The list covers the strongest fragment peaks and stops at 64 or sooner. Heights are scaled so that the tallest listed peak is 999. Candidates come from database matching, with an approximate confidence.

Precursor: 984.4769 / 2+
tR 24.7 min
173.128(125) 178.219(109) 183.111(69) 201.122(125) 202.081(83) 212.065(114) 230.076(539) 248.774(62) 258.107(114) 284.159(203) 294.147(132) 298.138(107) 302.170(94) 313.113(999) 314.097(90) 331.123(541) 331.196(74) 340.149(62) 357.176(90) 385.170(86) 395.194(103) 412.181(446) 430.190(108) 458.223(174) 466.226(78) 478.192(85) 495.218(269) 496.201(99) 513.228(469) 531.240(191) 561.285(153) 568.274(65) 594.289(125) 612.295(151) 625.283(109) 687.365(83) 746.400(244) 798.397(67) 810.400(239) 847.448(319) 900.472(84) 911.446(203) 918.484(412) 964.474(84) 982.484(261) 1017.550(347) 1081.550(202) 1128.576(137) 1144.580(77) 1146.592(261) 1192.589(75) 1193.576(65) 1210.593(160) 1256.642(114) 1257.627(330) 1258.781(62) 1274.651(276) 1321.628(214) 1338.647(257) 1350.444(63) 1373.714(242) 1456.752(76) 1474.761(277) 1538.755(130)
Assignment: NDTVTVQEVATGKTETM(+15.99)K (confident, 99%)
Mods: oxidation on M17; Molecular formula: C80H138N22O33S; Intensity explained: 81%; Cleavages seen: 13 of 17; Organism: Flavobacterium johnsoniae; Precursor neutral mass: 1966.939 Da; Order taken from the database: N1-D2, G12-K13, T14-E15, M17-K18
Fragment ions:
173.128(125) [internal-TV-CO] 178.219(109) [n/a] 183.111(69) [internal-TV-H2O] 201.122(125) [internal-TV] 202.081(83) [a2] 212.065(114) [b2-H2O] 230.076(539) [b2] 248.774(62) [n/a] 258.107(114) [internal-QE] 284.159(203) [internal-TVT-H2O] 294.147(132) [y2] 298.138(107) [n/a] 302.170(94) [internal-TVT] 313.113(999) [b3-H2O] 314.097(90) [b3-NH3] 331.123(541) [b3] 331.196(74) [y3-CH4SO] 340.149(62) [n/a] 357.176(90) [internal-VQE] 385.170(86) [n/a] 395.194(103) [y3] 412.181(446) [b4-H2O] 430.190(108) [b4] 458.223(174) [internal-TVQE] 466.226(78) [n/a] 478.192(85) [n/a] 495.218(269) [n/a] 496.201(99) [n/a] 513.228(469) [b5-H2O] 531.240(191) [b5] 561.285(153) [y5-CH4SO] 568.274(65) [n/a] 594.289(125) [n/a] 612.295(151) [b6-H2O] 625.283(109) [y5] 687.365(83) [n/a] 746.400(244) [y7-CH4SO] 798.397(67) [n/a] 810.400(239) [y7] 847.448(319) [y8-CH4SO] 900.472(84) [n/a] 911.446(203) [y8] 918.484(412) [y9-CH4SO] 964.474(84) [y9-H2O] 982.484(261) [y9] 1017.550(347) [y10-CH4SO] 1081.550(202) [y10] 1128.576(137) [n/a] 1144.580(77) [n/a] 1146.592(261) [y11-CH4SO] 1192.589(75) [y11-H2O] 1193.576(65) [y11-NH3] 1210.593(160) [y11] 1256.642(114) [n/a] 1257.627(330) [n/a] 1258.781(62) [n/a] 1274.651(276) [y12-CH4SO] 1321.628(214) [y12-NH3] 1338.647(257) [y12] 1350.444(63) [n/a] 1373.714(242) [y13-CH4SO] 1456.752(76) [n/a] 1474.761(277) [y14-CH4SO] 1538.755(130) [y14]

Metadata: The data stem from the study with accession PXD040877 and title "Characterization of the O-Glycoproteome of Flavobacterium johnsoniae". Species: Flavobacterium johnsoniae UW101. The digestion used trypsin. Data were collected on Orbitrap Fusion Lumos.